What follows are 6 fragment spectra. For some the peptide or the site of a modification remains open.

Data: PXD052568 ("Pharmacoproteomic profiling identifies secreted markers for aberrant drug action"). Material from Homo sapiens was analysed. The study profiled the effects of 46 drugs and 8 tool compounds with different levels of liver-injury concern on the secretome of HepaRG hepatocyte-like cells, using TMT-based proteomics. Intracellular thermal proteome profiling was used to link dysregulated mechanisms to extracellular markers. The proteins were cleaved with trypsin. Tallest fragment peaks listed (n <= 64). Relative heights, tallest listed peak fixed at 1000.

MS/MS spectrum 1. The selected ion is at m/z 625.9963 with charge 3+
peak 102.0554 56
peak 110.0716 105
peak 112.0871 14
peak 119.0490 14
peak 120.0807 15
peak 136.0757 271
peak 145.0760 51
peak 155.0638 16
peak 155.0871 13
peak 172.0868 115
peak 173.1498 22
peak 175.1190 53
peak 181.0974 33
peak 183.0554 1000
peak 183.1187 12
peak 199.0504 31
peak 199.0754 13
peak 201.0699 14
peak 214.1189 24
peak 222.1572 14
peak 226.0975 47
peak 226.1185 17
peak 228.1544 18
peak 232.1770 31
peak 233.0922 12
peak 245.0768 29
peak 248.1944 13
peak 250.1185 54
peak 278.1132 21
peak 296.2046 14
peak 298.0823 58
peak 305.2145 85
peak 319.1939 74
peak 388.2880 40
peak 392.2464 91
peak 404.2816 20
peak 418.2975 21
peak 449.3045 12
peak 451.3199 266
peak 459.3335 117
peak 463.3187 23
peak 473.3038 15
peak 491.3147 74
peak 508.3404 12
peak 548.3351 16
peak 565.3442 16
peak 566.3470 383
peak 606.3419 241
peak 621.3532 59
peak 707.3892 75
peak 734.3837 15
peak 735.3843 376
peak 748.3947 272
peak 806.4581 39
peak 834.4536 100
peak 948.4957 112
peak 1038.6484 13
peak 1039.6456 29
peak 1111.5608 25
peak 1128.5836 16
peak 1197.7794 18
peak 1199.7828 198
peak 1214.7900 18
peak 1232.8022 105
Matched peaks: nothing assigned
Candidate: no peptide assigned

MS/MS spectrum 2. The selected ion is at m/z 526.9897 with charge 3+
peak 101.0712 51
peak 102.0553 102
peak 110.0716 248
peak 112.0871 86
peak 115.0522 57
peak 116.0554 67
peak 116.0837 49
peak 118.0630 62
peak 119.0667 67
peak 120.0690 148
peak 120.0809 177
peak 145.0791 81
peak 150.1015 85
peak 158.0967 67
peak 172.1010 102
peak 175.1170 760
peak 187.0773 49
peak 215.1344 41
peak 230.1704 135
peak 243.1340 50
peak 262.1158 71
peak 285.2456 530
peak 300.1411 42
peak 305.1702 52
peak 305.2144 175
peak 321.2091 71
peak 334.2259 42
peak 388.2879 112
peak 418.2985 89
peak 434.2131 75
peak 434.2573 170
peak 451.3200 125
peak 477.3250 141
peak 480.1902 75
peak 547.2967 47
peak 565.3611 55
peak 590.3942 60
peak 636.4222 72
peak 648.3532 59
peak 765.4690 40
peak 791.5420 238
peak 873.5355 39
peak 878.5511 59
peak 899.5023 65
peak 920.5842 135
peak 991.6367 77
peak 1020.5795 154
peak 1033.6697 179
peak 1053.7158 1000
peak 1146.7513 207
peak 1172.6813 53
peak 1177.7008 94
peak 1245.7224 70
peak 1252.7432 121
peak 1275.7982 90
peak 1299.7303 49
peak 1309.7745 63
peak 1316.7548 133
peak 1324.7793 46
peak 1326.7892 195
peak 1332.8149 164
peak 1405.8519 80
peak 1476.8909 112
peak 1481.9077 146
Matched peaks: nothing assigned
Candidate: unknown

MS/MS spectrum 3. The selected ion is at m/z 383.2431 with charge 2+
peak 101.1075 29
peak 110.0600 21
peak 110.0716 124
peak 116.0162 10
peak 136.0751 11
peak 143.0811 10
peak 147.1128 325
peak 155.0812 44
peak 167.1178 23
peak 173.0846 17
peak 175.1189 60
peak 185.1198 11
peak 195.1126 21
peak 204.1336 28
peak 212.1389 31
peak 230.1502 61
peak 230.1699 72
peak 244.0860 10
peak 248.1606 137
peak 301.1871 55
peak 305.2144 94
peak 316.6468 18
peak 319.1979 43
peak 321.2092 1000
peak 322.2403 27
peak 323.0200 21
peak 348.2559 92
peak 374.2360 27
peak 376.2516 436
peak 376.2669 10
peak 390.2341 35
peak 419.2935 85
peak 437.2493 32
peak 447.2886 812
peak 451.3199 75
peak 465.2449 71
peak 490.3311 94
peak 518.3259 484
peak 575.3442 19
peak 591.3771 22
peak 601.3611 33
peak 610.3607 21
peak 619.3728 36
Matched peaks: nothing assigned
Candidate: unknown

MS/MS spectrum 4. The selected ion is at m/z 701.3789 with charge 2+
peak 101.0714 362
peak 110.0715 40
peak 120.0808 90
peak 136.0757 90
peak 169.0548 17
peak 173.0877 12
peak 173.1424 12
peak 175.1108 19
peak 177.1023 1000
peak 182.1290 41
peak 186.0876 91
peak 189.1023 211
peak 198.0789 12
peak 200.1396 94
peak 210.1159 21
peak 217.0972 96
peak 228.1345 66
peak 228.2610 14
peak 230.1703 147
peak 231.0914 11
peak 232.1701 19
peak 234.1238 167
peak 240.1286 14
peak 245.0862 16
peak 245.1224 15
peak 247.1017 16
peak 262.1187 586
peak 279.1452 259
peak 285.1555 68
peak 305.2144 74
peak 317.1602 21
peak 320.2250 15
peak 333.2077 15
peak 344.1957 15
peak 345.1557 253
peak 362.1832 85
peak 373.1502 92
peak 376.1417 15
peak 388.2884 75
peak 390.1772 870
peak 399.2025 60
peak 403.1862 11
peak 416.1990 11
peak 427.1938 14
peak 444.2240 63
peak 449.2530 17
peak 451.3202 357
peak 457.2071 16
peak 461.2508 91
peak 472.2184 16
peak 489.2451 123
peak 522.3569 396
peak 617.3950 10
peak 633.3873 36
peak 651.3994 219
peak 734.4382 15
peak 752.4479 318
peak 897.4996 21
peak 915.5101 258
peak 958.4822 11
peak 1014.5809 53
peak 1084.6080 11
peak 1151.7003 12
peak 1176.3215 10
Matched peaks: nothing assigned
Candidate: none found

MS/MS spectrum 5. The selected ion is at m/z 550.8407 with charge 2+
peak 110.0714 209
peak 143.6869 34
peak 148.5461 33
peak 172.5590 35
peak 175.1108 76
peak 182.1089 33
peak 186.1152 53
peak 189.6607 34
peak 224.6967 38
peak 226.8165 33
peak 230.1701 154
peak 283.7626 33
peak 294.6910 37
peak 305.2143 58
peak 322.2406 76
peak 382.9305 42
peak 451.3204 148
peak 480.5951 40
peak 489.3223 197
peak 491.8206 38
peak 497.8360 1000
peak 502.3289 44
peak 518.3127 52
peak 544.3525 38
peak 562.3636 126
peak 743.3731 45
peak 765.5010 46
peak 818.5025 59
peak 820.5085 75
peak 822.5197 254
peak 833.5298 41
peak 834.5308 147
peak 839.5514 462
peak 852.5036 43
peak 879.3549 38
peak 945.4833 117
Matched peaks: nothing assigned
Candidate: unknown

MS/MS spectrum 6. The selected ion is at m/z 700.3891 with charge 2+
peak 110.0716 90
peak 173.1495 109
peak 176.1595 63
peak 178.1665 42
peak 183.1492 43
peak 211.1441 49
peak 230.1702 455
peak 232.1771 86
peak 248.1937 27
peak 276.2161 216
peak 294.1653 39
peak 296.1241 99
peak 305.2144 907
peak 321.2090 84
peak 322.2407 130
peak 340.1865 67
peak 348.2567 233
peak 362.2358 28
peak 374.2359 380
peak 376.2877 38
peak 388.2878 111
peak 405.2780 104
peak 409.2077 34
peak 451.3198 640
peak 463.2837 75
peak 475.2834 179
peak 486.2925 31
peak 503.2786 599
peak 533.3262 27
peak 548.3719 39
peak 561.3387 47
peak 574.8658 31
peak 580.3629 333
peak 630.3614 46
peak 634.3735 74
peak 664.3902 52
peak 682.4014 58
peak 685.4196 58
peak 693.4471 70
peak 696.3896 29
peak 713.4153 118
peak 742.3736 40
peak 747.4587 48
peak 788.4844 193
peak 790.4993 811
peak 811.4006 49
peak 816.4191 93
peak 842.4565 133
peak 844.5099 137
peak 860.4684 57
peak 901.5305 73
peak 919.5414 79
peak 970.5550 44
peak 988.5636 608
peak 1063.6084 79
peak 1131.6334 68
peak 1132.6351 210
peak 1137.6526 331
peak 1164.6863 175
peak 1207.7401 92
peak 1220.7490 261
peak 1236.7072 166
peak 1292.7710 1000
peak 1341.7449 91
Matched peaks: nothing assigned
Candidate: unassigned